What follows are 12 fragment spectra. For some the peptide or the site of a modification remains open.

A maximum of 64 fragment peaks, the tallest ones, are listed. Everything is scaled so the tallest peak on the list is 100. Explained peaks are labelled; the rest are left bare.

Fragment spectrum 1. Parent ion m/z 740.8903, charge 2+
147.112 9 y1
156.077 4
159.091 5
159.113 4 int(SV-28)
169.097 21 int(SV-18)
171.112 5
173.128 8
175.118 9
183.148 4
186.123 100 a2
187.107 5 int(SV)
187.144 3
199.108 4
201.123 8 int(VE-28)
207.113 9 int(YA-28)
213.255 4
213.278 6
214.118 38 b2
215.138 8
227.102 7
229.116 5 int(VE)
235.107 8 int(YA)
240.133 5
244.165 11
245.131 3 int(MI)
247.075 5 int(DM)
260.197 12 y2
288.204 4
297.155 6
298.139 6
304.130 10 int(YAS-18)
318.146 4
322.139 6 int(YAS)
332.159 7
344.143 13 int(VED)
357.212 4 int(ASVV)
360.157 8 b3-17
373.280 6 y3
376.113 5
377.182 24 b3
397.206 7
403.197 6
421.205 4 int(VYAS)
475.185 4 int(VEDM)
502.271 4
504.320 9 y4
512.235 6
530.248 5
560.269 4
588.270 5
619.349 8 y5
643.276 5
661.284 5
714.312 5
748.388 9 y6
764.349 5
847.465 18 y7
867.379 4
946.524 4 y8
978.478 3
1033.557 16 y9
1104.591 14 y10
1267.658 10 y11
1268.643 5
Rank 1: NVYASVVEDMILK [very high, 99%]

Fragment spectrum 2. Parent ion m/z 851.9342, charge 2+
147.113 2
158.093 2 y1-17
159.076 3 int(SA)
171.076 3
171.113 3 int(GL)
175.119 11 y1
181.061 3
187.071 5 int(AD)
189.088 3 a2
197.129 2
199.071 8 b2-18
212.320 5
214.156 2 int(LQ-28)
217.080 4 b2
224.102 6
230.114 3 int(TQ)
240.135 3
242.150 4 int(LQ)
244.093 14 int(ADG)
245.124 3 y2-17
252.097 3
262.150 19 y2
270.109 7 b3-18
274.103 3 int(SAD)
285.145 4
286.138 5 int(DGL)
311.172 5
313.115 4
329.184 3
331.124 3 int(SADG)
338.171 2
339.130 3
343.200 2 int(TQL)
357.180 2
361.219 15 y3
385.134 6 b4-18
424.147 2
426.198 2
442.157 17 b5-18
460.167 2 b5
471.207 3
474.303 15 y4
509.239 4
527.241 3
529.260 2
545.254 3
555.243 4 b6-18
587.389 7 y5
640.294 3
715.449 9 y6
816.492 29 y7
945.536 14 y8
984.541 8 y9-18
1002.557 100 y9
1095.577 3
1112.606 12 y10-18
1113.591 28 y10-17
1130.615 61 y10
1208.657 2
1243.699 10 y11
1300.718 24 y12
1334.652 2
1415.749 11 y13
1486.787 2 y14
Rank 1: ESADGLQGETQLLVSR [very high, 99%]

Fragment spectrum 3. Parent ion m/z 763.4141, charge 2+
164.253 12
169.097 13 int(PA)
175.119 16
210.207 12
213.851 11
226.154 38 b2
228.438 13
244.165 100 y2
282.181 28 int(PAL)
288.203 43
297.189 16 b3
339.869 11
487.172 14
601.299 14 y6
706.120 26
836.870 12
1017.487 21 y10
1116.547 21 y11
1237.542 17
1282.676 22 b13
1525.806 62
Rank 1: KPALVSTVEGGQDPK [high, 90%]

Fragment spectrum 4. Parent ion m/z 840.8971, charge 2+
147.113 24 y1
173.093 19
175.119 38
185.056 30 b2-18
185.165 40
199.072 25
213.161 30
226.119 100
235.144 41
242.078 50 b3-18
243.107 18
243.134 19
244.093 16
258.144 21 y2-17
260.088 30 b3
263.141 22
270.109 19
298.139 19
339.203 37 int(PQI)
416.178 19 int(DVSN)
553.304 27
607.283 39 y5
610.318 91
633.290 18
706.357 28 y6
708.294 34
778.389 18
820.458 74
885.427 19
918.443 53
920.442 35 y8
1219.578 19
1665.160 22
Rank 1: DSGYPQIVDVSNMQK [high, 90%]

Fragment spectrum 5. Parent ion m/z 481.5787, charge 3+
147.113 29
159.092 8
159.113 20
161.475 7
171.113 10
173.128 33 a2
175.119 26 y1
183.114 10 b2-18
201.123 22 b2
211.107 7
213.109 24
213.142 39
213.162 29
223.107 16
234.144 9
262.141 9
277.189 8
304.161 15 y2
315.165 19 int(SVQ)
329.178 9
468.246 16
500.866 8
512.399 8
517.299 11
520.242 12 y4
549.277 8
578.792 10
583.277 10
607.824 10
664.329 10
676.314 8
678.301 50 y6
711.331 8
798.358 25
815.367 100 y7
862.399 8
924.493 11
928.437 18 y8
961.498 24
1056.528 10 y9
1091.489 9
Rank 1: VTSVQIHGTSEER [very high, 99%]

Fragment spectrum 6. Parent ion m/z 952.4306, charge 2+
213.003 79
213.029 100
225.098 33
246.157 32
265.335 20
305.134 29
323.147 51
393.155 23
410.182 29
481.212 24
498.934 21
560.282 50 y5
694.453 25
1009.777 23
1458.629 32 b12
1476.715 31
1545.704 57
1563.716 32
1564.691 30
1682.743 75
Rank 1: EM(ox)ETLEDHPVFNPAMK [low, 55%]

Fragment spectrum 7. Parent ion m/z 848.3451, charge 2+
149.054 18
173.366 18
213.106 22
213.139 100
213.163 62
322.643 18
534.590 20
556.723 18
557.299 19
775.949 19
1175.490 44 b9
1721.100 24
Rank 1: EMSETHHWHGNETT [low, 60%]

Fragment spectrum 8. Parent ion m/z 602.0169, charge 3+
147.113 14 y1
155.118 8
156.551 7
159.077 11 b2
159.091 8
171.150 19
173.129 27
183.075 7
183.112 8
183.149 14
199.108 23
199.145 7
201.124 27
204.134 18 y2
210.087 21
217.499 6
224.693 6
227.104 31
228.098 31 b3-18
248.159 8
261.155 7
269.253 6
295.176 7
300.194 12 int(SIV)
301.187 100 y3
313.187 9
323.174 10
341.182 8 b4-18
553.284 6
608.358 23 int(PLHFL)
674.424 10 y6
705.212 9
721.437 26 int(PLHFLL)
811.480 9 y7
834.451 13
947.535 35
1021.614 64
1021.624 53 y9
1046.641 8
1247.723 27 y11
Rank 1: GTSIVVPEPLHFLLPGK [very high, 99%]

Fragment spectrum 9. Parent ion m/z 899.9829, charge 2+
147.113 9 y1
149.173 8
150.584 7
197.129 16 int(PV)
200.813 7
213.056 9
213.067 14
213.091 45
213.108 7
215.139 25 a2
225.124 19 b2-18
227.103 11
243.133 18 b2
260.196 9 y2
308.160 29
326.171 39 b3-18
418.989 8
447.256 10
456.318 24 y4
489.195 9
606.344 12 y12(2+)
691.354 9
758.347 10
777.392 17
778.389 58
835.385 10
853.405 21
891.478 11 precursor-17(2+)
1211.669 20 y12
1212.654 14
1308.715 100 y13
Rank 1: EITFPPGSVEASQPVLK [high, 90%]

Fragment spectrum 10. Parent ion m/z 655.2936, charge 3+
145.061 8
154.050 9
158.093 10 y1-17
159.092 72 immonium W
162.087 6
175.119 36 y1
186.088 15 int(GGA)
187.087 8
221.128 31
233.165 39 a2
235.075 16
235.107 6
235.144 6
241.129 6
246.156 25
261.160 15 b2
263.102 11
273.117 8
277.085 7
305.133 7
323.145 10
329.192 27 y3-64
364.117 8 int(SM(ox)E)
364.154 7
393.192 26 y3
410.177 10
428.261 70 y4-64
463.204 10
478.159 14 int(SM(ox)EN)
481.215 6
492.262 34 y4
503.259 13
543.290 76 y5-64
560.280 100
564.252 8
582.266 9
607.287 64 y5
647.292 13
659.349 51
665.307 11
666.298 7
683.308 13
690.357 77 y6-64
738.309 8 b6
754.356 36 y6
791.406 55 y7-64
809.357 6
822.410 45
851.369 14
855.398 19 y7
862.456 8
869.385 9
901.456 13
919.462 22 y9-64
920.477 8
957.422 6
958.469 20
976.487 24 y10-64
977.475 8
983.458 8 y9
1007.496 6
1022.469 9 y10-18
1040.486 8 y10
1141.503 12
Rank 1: LFSM(ox)ENWGGATFDVAM(ox)R [very high, 99%]

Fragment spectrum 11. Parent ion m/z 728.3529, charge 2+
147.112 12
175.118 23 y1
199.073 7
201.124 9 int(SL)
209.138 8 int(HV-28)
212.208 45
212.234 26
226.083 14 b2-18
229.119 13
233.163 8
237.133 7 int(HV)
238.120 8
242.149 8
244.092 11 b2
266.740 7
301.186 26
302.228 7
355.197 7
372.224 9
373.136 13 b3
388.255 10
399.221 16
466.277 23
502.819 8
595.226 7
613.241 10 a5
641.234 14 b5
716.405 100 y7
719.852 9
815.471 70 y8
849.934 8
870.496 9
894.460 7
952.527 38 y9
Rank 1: ENEMHVGSLLNGR [very high, 99%]

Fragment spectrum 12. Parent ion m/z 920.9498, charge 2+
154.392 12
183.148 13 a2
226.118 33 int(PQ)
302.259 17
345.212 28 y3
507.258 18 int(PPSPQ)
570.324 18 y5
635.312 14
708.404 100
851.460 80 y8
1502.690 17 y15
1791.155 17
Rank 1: LPQSSSSESSPPSPQPTK [low, 60%]

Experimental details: The sample comes from Homo sapiens. Proteolysis: trypsin. MS used: Q Exactive HF. The peak lists were processed by MaxQuant, which moves fragments of known charge to their 1+ m/z.